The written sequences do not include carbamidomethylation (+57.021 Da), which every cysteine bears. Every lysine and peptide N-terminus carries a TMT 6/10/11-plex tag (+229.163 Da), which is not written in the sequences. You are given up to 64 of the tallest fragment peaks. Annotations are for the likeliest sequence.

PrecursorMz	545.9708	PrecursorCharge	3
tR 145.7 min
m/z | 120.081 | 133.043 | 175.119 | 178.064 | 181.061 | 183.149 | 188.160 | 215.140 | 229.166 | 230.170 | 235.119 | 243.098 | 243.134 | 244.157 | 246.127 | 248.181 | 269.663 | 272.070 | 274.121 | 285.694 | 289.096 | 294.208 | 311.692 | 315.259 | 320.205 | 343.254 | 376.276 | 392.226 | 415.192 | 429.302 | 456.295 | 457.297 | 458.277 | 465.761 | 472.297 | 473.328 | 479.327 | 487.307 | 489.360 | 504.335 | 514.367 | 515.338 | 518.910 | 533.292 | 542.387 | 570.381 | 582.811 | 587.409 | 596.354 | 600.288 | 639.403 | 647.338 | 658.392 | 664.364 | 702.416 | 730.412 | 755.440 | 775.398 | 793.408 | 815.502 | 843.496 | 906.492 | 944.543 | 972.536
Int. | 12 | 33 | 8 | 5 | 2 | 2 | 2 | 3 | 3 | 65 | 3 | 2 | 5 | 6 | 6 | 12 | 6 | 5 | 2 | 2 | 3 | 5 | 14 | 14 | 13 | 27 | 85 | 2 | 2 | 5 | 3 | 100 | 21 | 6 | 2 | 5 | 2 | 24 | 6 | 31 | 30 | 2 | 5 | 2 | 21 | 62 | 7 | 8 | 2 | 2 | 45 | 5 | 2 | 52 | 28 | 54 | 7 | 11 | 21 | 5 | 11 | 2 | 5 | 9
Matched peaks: y1+ at 376.276, y2+ at 504.335, y3+ at 664.364, y4+ at 793.408, y5+ at 906.492, b1+ at 343.254, b2+ at 457.297, b3+ at 570.381, b4+ at 730.412, b5+ at 843.496, b6+ at 972.536, y2-NH3+ at 487.307, y2-NH3++ at 244.157, y4-H2O+ at 775.398, a1+ at 315.259, a2+ at 429.302, a3+ at 542.387, a4+ at 702.416, a5+ at 815.502, a6+ at 944.543, internal-LE-CO at 215.140, internal-LE at 243.134, internal-LC-CO at 246.127, internal-LC at 274.121, internal-CQ at 289.096, immonium C(cam) at 133.043, whole tag at 230.170
Peptide candidates:
1. INLCLECQK, confident, 99%
Monoisotopic mass: 1634.8890 Da
Error: +1.0 ppm
Share of listed intensity explained: 72%
Cleavages seen: 8 of 8
Species: Homo sapiens
Neutral mass: 1634.891 Da
Stretches of unproven order: none

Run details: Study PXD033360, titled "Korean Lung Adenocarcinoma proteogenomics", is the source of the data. This sample is of Homo sapiens origin. Sample details: material: lung tissue; clinical group: never-smoker lung adenocarcinoma without EGFR or ALK alteration; extract: tryptic peptides, high-pH reversed-phase fraction, global proteome; fraction: 13. Cleavage enzyme: trypsin. Instrument: Q Exactive; fragmentation: HCD.